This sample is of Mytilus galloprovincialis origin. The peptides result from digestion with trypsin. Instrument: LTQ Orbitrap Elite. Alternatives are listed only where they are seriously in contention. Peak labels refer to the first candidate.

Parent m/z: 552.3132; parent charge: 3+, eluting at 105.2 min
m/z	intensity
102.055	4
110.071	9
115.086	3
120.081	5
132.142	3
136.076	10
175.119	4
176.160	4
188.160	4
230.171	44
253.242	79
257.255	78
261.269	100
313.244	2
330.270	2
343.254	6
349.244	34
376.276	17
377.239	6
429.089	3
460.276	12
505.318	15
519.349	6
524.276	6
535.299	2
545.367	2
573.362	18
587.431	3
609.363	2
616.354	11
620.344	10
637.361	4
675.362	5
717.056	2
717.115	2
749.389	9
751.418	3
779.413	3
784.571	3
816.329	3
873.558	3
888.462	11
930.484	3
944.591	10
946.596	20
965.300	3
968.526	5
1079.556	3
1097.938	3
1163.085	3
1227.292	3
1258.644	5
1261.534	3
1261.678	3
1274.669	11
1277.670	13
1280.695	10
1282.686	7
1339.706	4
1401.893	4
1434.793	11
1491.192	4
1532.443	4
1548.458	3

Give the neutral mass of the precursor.
1653.918 Da = 3 × (m/z − 1.00728).

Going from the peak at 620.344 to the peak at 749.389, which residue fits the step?
Difference 129.045, in line with glutamate (E) (residue mass 129.043).

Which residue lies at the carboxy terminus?
That is lysine (K).

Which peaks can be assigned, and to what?
376.276 -> y1 +K(+229.16) | 505.318 -> y2 +E | 620.344 -> y3 +D | 749.389 -> y4 +E | 377.239 -> b1 +(+229.16)-F | 524.276 -> b2 +M(+15.99) | 637.361 -> b3 +I | 888.462 -> y5-NH3 | 1261.678 -> y8-NH3 | 460.276 -> b2-CH4SO | 573.362 -> b3-CH4SO | 349.244 -> a1 | 609.363 -> a3 | 102.055 -> imm. E | 120.081 -> imm. F | 230.171 -> cleaved tag

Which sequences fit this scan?
(+229.16)-FM(+15.99)ILREDEK(+229.16)
Match confidence: near certain, 99%

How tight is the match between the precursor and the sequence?
+0.7 ppm, based on a calculated m/z of 552.3128.

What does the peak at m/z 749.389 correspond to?
m/z 749.389 is y4: the last 4 residues (EDEK), charge 1+.